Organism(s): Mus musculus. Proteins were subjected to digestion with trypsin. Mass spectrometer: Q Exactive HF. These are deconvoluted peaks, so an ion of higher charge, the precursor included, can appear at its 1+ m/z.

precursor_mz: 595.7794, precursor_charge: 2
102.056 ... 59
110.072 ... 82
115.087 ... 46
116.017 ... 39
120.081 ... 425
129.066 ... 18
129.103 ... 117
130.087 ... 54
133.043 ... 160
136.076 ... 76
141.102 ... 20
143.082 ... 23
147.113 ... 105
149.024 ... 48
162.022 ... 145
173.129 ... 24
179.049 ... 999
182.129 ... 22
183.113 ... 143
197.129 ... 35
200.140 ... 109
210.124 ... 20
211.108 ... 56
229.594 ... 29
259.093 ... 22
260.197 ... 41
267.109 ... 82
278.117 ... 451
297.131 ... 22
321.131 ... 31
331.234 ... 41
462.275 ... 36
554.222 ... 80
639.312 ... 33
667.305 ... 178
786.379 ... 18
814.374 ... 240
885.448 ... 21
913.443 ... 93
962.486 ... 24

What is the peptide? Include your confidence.
HESAEIFVVC(cam)
Confidence: 99%
Lower-ranked matches: n/a

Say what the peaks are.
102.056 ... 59 immonium E
110.072 ... 82 immonium H
115.087 ... 46 unassigned
116.017 ... 39 unassigned
120.081 ... 425 immonium F
129.066 ... 18 unassigned
129.103 ... 117 unassigned
130.087 ... 54 unassigned
133.043 ... 160 immonium C(cam)
136.076 ... 76 unassigned
141.102 ... 20 unassigned
143.082 ... 23 unassigned
147.113 ... 105 unassigned
149.024 ... 48 unassigned
162.022 ... 145 unassigned
173.129 ... 24 unassigned
179.049 ... 999 y1
182.129 ... 22 unassigned
183.113 ... 143 unassigned
197.129 ... 35 unassigned
200.140 ... 109 unassigned
210.124 ... 20 unassigned
211.108 ... 56 unassigned
229.594 ... 29 unassigned
259.093 ... 22 unassigned
260.197 ... 41 unassigned
267.109 ... 82 b2
278.117 ... 451 y2
297.131 ... 22 unassigned
321.131 ... 31 unassigned
331.234 ... 41 unassigned
462.275 ... 36 unassigned
554.222 ... 80 b5
639.312 ... 33 a6
667.305 ... 178 b6
786.379 ... 18 a7
814.374 ... 240 b7
885.448 ... 21 a8
913.443 ... 93 b8
962.486 ... 24 unassigned

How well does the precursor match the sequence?
The error is +0.4 ppm, given a calculated m/z of 595.7792.

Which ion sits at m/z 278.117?
That's y2 at m/z 278.117, in other words the last 2 residues (VC), charge 1+.